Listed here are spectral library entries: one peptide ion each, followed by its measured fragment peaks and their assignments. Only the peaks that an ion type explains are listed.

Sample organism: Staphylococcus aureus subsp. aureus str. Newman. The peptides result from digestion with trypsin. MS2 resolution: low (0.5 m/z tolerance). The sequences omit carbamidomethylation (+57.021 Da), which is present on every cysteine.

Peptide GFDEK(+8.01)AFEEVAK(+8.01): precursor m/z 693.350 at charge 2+
320.15   70 [b3]
325.27   74 [y3]
449.26   94 [b4]
454.29   125 [y4]
533.77   263 [y9 2+]
583.45   184 [y5]
591.40   343 [y10 2+]
656.42   264 [b6]
684.17   623 [precursor-H2O 2+]
730.42   491 [y6]
731.54   85 [y6 M+1]
801.49   999 [y7]
932.39   172 [b8]
937.62   380 [y8]
1061.62   127 [b9]
1160.70   148 [b10]
1181.69   109 [y10]
1231.61   197 [b11]
Estimated probability: 99%